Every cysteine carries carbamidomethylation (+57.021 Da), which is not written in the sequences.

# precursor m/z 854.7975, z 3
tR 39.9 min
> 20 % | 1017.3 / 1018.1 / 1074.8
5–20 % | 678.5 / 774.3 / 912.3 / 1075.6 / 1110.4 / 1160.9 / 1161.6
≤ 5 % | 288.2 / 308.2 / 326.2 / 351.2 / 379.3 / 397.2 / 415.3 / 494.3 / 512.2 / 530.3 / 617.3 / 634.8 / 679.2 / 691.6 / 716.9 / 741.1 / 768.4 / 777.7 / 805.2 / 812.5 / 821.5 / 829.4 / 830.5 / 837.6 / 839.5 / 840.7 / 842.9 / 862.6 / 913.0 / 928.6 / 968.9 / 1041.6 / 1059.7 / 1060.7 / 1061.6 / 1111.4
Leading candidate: ELTADPLVDQVIGAVIVPDQGERK (firm, 99%)
Mods: none | Error: +0.2 ppm | Cleavages seen: 9 of 23 | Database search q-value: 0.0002 | From protein: Galactofuranosyltransferase GlfT2 (glfT2, O53585) | Protein positions: 181-204 | Protein's organism: Mycobacterium tuberculosis | Order not shown by the fragments: E1-L2, Q10-V17, P18-K24
What each peak is: 829.4 [y7] | 805.2 [y15^2] | 862.6 [y16^2] | 912.3 [y17^2] | 968.9 [y18^2] | 1017.3 [y19^2] | 678.5 [y19^3] | 1074.8 [y20^2] | 716.9 [y20^3] | 1110.4 [y21^2] | 1160.9 [y22^2] | 774.3 [y22^3] | 530.3 [b5] | 326.2 [b3-H2O] | 397.2 [b4-H2O] | 512.2 [b5-H2O] | 830.5 [y7+i]

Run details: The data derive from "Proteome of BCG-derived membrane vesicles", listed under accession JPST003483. This one is from Mycobacterium tuberculosis variant bovis BCG. Sample details: strain: BCG; material: membrane vesicles; extract: SDS-PAGE in-gel tryptic digest. The digest was prepared with trypsin. The mass spectrometer used for acquisition was LTQ Orbitrap Velos Pro. Fragment masses are of low resolution, good to about 0.5 m/z.